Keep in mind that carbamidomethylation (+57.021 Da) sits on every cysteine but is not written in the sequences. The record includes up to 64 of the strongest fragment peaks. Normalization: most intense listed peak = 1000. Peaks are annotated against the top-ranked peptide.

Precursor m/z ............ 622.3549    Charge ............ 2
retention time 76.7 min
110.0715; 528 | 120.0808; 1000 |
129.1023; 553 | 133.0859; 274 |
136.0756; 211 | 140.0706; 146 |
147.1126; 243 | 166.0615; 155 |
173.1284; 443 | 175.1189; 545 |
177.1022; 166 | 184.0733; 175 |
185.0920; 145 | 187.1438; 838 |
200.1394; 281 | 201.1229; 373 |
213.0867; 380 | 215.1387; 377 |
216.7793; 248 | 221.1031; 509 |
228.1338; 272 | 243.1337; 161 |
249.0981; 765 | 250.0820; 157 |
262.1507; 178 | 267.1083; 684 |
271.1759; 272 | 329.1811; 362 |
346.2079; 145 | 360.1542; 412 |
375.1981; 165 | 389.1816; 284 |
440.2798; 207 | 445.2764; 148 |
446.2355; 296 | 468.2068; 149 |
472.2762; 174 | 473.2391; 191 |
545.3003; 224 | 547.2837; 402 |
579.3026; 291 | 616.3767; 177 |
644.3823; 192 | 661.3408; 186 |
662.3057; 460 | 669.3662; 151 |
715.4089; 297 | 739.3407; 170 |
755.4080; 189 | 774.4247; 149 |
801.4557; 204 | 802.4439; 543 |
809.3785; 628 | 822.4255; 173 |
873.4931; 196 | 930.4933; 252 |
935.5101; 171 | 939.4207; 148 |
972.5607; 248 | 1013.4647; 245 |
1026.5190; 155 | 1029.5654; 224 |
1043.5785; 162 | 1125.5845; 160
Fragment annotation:
m/z 175.1189: y1+ +R
m/z 616.3767: y6+
m/z 801.4557: y8+ +NA
m/z 930.4933: y9+ +E
m/z 1043.5785: y10+ +L
m/z 201.1229: b2+ +SL
m/z 173.1284: a2+
Peptide call: SLLENAAVTIGR
Assignment confidence: 90%
Elemental formula: C53H94N16O18
Calculated monoisotopic mass: 1242.6932 Da
Explained intensity: 11%
Bonds covered: 5 of 11
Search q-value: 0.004
Protein match: Nuclear transport receptor Karyopherin-beta2/Transportin (Importin beta superfamily) (A0A0F7SQ57)
Position in protein: 812-823
Observed mass: 1242.695 Da
Residues whose order the peaks leave open: S1-L2, N5-A6, A7-G11

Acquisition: Organism of origin: Phaffia rhodozyma. Sample conditions: strain: CBS 6938; material: cells; time: 12 h culture; extract: K-ε-GG ubiquitin remnant peptide enrichment. Proteolytic enzyme: trypsin. Instrument = Q Exactive HF-X; fragmentation = HCD.